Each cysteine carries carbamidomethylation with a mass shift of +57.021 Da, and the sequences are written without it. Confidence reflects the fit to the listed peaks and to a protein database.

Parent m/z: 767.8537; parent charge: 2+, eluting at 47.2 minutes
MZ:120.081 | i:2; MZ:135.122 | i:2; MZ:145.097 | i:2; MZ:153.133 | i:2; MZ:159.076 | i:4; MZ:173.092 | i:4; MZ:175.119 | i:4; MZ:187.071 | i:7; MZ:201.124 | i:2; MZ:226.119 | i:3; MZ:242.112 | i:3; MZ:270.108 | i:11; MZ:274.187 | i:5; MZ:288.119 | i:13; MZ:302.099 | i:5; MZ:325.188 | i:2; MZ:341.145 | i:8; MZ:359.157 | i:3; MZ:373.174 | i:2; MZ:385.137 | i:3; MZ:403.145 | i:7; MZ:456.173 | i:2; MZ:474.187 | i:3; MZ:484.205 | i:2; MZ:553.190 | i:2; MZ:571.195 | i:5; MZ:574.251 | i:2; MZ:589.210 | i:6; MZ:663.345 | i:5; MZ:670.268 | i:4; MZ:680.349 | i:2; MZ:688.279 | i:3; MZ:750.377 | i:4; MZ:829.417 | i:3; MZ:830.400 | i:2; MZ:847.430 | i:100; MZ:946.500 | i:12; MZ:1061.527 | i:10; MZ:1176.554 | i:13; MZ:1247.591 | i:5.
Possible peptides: {"DATAN[Deamidated]DVPSPYEVR": "99%"}
Chemical formula: C65H99N17O26; Calculated mass: 1533.6947 Da; Intensity explained: 91%; Bonds covered: 10 of 13
Peaks accounted for:
y1: 175.119
y2: 274.187
y5: 663.345
y6: 750.377
y7: 847.430
y8: 946.500
y9: 1061.527
y10: 1176.554
y11: 1247.591
b2: 187.071
b3: 288.119
b4: 359.157
b5: 474.187
b6: 589.210
b7: 688.279
y7-H2O: 829.417
y7-NH3: 830.400
b3-H2O: 270.108
b4-H2O: 341.145
b5-H2O: 456.173
b6-H2O: 571.195
b7-H2O: 670.268
a2: 159.076
internal AT-CO: 145.097
internal AT: 173.092
internal AN[Deamidated]D: 302.099
internal TAN[Deamidated]D: 403.145
internal PSPYE: 574.251

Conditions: Sample origin: Homo sapiens. Sample details: strain: HCA2-hTert; material: primary fibroblasts; genotype: ATG7 knockout; treatment: heavy SILAC labeling (13C6 Arg, 13C6 Lys); time: 6 days of labeling; medium: SILAC MEM with 15% dialyzed FBS; setting: confluent quiescent culture. Fragmented using HCD.